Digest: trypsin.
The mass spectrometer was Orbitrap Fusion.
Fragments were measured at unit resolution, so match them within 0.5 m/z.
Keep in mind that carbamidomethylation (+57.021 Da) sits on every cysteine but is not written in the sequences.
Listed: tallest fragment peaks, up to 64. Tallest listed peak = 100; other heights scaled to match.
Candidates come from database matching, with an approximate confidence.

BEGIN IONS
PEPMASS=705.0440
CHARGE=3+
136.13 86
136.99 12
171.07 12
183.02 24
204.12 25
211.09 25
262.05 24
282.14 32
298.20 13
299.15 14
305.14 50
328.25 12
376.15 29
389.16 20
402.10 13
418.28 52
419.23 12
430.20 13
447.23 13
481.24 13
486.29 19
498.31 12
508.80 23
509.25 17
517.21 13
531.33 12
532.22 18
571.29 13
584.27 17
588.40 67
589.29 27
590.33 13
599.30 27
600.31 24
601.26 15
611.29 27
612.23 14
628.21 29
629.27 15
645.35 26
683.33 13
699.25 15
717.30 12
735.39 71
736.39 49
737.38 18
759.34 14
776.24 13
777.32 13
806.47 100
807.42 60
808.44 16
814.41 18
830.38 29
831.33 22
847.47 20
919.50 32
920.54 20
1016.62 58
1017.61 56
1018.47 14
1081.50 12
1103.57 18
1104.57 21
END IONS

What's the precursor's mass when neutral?
The neutral mass is 2112.110 Da, from (m/z − 1.00728) × 3.

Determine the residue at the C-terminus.
K, that is, lysine.

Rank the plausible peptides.
FNNVGLMAYSPLAFGILTGK (prob. 0.99)

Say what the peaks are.
m/z 806.47: y(8)
m/z 136.13: imm(Y)
m/z 735.39: y(7)
m/z 588.40: y(6)
m/z 807.42: y(8) isotope
m/z 1016.62: y(10)
m/z 418.28: y(4)
m/z 305.14: y(3)
m/z 919.50: y(9)
m/z 376.15: b(3)
m/z 830.38: b(8)-NH3
m/z 589.29: y(6) isotope
m/z 645.35: b(6)
m/z 204.12: y(2)
m/z 262.05: b(2)
m/z 508.80: y(10)++
m/z 920.54: y(9) isotope
m/z 847.47: b(8)
m/z 1103.57: y(11)
m/z 532.22: b(5)
m/z 699.25: precursor-H2O+++
m/z 759.34: b(7)-NH3
m/z 447.23: a(4)
m/z 571.29: y(6)-NH3
m/z 419.23: y(4) isotope
m/z 531.33: y(5)

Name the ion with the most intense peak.
m/z 806.47 is due to y(8), that is, the last 8 residues (AFGILTGK), charge 1+.

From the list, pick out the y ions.
y2, y3, y4, y5, y6, y7, y8, y9, y10 and y11.

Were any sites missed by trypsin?
Zero.